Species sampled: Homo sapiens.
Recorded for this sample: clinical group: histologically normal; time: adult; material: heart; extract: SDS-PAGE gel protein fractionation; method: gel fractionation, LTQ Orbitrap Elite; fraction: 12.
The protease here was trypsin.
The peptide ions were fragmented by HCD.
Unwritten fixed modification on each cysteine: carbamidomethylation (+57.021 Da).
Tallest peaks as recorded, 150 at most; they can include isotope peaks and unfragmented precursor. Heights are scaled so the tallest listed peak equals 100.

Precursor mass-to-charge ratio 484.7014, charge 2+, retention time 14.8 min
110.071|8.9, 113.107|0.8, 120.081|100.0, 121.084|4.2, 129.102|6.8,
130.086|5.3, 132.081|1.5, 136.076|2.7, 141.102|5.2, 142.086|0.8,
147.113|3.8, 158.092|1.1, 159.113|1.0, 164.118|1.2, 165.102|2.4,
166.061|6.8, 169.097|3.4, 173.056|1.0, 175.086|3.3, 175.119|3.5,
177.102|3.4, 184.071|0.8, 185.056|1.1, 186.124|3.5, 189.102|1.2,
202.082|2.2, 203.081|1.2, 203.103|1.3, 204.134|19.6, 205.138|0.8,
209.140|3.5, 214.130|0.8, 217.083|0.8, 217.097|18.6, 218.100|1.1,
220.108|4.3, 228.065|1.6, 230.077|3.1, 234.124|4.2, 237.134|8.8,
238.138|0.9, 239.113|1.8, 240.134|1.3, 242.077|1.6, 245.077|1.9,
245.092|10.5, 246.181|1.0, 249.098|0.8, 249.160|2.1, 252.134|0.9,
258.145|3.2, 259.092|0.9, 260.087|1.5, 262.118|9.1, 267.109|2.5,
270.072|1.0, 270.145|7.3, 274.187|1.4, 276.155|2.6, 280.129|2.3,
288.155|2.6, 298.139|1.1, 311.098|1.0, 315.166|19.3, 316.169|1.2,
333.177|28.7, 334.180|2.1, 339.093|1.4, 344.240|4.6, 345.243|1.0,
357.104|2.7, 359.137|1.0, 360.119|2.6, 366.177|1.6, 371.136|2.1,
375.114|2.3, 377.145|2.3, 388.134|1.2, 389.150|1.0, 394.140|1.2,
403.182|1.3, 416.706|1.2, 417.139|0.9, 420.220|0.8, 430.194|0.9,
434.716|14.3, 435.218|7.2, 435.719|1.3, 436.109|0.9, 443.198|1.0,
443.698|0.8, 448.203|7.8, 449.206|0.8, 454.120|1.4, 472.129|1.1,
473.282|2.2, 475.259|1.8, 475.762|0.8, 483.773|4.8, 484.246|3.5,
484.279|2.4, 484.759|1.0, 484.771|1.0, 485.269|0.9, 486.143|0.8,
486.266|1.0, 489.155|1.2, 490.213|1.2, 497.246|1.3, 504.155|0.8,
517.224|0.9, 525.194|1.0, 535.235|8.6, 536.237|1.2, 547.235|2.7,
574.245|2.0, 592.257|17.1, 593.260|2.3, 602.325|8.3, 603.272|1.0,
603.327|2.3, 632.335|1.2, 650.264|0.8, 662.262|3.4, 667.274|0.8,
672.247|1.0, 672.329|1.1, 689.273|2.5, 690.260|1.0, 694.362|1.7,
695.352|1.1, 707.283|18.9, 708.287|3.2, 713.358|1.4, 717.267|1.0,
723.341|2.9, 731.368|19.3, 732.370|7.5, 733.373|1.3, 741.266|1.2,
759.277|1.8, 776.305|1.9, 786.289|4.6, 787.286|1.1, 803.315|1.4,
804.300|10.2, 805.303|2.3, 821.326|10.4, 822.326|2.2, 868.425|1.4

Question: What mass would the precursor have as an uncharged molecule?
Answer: Neutral mass: 967.388 Da; formula: (m/z − 1.00728) × 2.

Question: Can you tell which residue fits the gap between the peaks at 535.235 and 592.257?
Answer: Subtraction gives 57.022, which matches the residue mass of glycine (G) (57.021).

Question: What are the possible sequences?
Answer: FNDGDSGEK
Certainty: 0.95

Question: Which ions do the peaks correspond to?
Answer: 120.081 -> Imm-F; 121.084 -> Imm-F M+1; 129.102 -> y1-18; 130.086 -> y1-17; 147.113 -> y1; 173.056 -> int(DG); 202.082 -> int(ND-28); 230.077 -> int(ND); 234.124 -> a2; 242.077 -> int(GDS-18); 245.092 -> b2-17; 258.145 -> y2-18; 260.087 -> int(GDS); 262.118 -> b2; 276.155 -> y2; 315.166 -> y3-18; 316.169 -> y3-18 M+1; 333.177 -> y3; 334.180 -> y3 M+1; 359.137 -> b3-18; 360.119 -> b3-17; 375.114 -> int(DGDS); 377.145 -> b3; 403.182 -> y4-17; 417.139 -> b4-17; 517.224 -> y5-18; 535.235 -> y5; 536.237 -> y5 M+1; 574.245 -> y6-18; 592.257 -> y6; 593.260 -> y6 M+1; 689.273 -> y7-18; 690.260 -> y7-17; 707.283 -> y7; 708.287 -> y7 M+1; 803.315 -> y8-18; 804.300 -> y8-17; 805.303 -> y8-17 M+1; 821.326 -> y8; 822.326 -> y8 M+1

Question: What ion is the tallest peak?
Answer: Ion Imm-F is the peak at m/z 120.081: the immonium ion of phenylalanine.

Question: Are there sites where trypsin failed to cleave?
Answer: No site was missed.